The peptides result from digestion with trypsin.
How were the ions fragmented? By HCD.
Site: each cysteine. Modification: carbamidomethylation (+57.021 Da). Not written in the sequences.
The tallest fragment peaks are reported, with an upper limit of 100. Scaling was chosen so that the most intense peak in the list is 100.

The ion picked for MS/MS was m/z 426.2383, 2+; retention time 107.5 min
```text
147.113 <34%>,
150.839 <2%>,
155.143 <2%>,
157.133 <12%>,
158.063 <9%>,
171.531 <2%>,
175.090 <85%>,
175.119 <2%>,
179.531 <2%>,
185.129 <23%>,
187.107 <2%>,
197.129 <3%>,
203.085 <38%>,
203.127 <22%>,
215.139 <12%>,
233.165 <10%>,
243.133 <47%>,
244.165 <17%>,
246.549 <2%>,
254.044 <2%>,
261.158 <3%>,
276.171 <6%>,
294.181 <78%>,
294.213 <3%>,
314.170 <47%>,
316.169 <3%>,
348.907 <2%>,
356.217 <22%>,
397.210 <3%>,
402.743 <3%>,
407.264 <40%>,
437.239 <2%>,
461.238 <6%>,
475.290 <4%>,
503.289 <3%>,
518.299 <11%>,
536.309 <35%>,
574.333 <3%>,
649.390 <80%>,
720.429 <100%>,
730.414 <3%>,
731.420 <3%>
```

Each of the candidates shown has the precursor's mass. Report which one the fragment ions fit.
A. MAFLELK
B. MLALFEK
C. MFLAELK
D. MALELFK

(D)
Matched b and y ions stand at 4 for A, 4 for B, 2 for C and 8 for D.

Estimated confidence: 99%
Fragment ions:
- y1, 147.113
- int. AL-CO, 157.133
- a2, 175.090
- int. AL, 185.129
- b2, 203.085
- int. LE-CO, 215.139
- int. LF-CO, 233.165
- int. LE, 243.133
- int. LF, 261.158
- y2-H2O, 276.171
- y2, 294.181
- int. ALE, 314.170
- b3, 316.169
- int. LEL, 356.217
- y3, 407.264
- int. LELF, 503.289
- y4-H2O, 518.299
- y4, 536.309
- y5, 649.390
- y6, 720.429